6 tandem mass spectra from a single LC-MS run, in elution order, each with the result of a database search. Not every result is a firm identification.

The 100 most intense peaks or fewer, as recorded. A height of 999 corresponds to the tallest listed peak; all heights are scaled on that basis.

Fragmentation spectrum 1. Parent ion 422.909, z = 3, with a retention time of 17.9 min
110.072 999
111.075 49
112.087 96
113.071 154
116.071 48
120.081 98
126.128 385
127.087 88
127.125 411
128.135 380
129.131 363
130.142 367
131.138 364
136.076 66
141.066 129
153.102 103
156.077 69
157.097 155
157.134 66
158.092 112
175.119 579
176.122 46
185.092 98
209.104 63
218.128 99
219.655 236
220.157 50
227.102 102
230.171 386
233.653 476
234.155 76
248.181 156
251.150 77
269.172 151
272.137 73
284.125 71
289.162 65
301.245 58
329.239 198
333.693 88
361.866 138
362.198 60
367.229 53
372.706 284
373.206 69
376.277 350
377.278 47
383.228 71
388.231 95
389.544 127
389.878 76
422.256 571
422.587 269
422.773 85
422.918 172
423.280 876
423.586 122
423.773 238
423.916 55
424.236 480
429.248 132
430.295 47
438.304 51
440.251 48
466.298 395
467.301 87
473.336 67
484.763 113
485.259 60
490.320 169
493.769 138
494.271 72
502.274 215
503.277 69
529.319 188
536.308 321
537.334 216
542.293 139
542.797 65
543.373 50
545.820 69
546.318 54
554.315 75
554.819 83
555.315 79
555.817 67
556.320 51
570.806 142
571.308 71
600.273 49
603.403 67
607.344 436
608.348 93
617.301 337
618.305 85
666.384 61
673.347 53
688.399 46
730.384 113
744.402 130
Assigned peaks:
y1: 175.119
y2: 289.162
y3: 388.231
y4: 502.274
y5: 617.301
y6: 730.384
b1: 329.239
b2: 466.298
b2(2+): 233.653
b3: 537.334
b3(2+): 269.172
b5(2+): 383.228
b6(2+): 440.251
y1-NH3: 158.092
y2-NH3: 272.137
y5-NH3: 600.273
a1: 301.245
a2: 438.304
immonium H: 110.072
immonium R-NH3: 112.087
whole tag: 230.171
reporter: 126.128
reporter: 127.125
reporter: 128.135
reporter: 129.131
reporter: 130.142
reporter: 131.138
immonium H 13C: 111.075
y1 13C: 176.122
b2(2+) 13C: 234.155
b2 13C: 467.301
y4 13C: 503.277
y5 13C: 618.305
Rank 1: [TMT6plex]-VHALN[Deamidated]NVNR (prob. 0.99)
Bond coverage: 8 of 8
Stretches of unproven order: none

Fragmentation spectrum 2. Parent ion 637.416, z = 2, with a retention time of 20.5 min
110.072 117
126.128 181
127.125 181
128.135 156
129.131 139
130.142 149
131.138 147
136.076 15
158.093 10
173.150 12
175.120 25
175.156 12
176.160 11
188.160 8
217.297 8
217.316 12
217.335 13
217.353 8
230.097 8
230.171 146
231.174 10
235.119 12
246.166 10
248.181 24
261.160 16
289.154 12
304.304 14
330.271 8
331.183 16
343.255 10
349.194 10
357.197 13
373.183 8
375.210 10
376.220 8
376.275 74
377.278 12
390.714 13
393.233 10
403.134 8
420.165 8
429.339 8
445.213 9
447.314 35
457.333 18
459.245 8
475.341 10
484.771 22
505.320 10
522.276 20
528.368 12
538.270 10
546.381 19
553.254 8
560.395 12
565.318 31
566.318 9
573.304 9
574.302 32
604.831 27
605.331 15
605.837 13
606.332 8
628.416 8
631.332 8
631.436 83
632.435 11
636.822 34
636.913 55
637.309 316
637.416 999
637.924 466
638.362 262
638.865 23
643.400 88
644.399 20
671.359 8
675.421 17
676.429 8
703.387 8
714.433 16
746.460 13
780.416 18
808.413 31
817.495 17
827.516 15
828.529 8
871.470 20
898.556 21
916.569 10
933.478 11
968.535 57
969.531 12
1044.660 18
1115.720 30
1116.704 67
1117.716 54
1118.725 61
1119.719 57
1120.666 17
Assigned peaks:
y1: 376.275
y2: 447.314
y3: 560.395
y4: 631.436
y5: 746.460
y6: 817.495
y7: 916.569
b2: 457.333
b3: 528.368
b4: 643.400
b5: 714.433
b6: 827.516
b7: 898.556
a1: 330.271
a2: 429.339
precursor-H2O(2+): 628.416
precursor(2+): 637.416
whole tag: 230.171
reporter: 126.128
reporter: 127.125
reporter: 128.135
reporter: 129.131
reporter: 130.142
reporter: 131.138
whole tag 13C: 231.174
y1 13C: 377.278
y4 13C: 632.435
b4 13C: 644.399
Rank 1: K[TMT6plex]VADALAK[TMT6plex] (prob. 0.65) / [TMT6plex]-KVADALAK[TMT6plex] (prob. 0.30)

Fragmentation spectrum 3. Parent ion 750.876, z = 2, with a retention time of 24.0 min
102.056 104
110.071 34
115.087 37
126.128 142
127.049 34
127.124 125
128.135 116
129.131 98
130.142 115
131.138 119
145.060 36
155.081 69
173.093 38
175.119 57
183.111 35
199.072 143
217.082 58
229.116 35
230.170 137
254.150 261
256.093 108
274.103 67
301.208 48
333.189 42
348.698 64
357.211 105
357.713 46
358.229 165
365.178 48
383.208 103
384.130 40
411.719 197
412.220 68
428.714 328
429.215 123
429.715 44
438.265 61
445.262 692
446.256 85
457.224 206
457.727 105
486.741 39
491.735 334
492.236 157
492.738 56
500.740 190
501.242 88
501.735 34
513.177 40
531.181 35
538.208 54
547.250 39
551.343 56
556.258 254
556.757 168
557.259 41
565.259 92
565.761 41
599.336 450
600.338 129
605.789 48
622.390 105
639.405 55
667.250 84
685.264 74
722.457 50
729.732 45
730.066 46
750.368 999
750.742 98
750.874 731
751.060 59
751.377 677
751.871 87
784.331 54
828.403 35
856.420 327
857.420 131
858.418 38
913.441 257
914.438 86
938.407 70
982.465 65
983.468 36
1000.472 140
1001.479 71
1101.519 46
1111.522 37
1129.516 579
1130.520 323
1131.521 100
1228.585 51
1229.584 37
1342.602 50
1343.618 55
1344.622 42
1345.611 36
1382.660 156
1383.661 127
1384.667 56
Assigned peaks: no ion series assigned
Rank 1: unassigned

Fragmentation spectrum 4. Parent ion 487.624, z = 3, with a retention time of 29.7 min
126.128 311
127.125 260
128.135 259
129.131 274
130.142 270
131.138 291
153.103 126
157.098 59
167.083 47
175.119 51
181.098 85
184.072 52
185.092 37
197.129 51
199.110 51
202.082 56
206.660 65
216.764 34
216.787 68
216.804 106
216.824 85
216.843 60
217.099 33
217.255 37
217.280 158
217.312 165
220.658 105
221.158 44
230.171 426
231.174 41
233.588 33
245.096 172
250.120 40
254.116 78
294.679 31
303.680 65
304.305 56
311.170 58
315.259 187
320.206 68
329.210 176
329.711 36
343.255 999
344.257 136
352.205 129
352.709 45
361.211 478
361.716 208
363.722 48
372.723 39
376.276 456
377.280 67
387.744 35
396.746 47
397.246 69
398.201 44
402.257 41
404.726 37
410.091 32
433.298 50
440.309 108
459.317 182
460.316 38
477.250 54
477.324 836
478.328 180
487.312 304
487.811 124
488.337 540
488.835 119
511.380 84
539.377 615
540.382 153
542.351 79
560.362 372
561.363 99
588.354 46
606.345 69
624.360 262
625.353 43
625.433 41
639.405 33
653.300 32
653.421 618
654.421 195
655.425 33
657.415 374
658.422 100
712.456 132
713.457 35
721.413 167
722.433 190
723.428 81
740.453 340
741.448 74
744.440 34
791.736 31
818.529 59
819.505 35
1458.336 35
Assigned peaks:
y1: 376.276
y2: 477.324
y3: 624.360
y4: 721.413
y4(2+): 361.211
y5(2+): 404.726
b1: 343.255
b2: 440.309
b3: 539.377
b4: 653.421
b5: 740.453
y2-H2O: 459.317
y3-CH4SO: 560.362
y3-H2O: 606.345
y3-H2O(2+): 303.680
y4-CH4SO: 657.415
y4-CH4SO(2+): 329.210
y4-H2O(2+): 352.205
a1: 315.259
a3: 511.380
a5: 712.456
int. SP-CO: 157.098
int. SP-H2O: 167.083
int. NS-H2O: 184.072
int. SP: 185.092
int. PV: 197.129
int. NS: 202.082
int. PM[Oxidation]-CO: 217.099
int. PM[Oxidation]: 245.096
int. PVN: 311.170
int. PVNS: 398.201
whole tag: 230.171
reporter: 126.128
reporter: 127.125
reporter: 128.135
reporter: 129.131
reporter: 130.142
reporter: 131.138
whole tag 13C: 231.174
y4-CH4SO(2+) 13C: 329.711
b1 13C: 344.257
y4-H2O(2+) 13C: 352.709
y4(2+) 13C: 361.716
y1 13C: 377.280
y2-H2O 13C: 460.316
y2 13C: 478.328
b3 13C: 540.382
y3-CH4SO 13C: 561.363
b4 13C: 654.421
b4 13C2: 655.425
y4-CH4SO 13C: 658.422
a5 13C: 713.457
Rank 1: [TMT6plex]-LPVNSPM[Oxidation]TK[TMT6plex] (prob. 0.99)
Bond coverage: 8 of 8
Cleavage: one end was not made by the enzyme
Stretches of unproven order: none

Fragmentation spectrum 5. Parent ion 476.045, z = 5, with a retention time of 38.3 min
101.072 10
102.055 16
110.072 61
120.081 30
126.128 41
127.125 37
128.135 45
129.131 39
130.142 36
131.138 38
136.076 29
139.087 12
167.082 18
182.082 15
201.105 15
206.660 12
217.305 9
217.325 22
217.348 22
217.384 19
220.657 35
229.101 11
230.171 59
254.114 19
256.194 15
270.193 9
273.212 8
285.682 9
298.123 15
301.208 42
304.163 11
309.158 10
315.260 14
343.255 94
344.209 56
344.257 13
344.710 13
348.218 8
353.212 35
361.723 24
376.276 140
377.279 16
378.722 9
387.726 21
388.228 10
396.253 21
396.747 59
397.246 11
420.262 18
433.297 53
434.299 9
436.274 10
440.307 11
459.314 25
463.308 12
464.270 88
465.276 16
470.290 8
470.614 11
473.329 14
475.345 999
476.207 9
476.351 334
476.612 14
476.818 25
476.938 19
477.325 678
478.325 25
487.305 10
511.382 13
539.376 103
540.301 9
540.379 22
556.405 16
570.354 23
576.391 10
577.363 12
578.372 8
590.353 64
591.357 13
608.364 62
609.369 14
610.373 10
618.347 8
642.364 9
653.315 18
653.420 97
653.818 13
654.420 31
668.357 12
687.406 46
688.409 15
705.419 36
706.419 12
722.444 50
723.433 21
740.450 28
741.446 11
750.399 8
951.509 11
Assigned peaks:
y1: 376.276
y2: 433.297
y3: 570.354
y3(2+): 285.682
y9(2+): 653.315
b1: 301.208
b2: 464.270
b3: 577.363
a1: 273.212
a2: 436.274
immonium Q: 101.072
immonium E: 102.055
immonium H: 110.072
immonium F: 120.081
immonium Y: 136.076
whole tag: 230.171
reporter: 126.128
reporter: 127.125
reporter: 128.135
reporter: 129.131
reporter: 130.142
reporter: 131.138
y1 13C: 377.279
y2 13C: 434.299
b2 13C: 465.276
y9(2+) 13C: 653.818
Rank 1: [TMT6plex]-AYLEDLHSEFDEQHGK[TMT6plex] (prob. 0.99)
Bond coverage: 7 of 15
Cleavage: one end was not made by the enzyme
Stretches of unproven order: E4-H7, S8-Q13

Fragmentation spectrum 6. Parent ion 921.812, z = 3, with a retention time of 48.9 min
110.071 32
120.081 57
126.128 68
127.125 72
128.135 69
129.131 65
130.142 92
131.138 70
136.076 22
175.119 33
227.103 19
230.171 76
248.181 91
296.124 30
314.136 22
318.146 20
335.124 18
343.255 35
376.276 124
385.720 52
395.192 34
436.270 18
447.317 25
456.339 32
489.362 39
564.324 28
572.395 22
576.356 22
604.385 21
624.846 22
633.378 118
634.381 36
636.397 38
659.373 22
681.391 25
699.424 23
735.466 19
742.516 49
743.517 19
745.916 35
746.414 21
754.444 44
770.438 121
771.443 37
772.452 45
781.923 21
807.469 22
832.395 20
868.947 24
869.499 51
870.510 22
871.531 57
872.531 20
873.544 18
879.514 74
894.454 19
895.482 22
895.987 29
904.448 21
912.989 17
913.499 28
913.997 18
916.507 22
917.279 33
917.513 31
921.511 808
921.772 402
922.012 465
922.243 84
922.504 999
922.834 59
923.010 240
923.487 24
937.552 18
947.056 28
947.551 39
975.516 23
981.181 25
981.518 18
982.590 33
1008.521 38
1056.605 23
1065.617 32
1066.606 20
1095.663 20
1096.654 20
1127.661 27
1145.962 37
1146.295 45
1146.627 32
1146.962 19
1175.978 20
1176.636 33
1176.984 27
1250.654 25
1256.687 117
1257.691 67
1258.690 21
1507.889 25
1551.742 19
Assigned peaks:
y1: 376.276
y2: 489.362
y3: 636.397
y4: 735.466
y8: 1065.617
b1: 343.255
b7: 1008.521
b9: 1250.654
b12: 1551.742
y3-CH4SO: 572.395
immonium F: 120.081
whole tag: 230.171
reporter: 126.128
reporter: 127.125
reporter: 128.135
reporter: 129.131
reporter: 130.142
reporter: 131.138
Rank 1: [TMT6plex]-LSATSTW[Dioxidation]LEDEGFGATTVM[Oxidation]LK[TMT6plex] (prob. 0.90)
Bond coverage: 9 of 20
Stretches of unproven order: S2-W7, L8-E9, D10-G12, G14-T17

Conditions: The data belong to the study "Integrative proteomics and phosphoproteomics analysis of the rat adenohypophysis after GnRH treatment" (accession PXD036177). The specimen is from Rattus norvegicus. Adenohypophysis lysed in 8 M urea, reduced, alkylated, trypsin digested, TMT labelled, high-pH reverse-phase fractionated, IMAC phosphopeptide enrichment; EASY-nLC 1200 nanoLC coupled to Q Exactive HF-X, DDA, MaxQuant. The protease used was trypsin. Fragmentation used: HCD.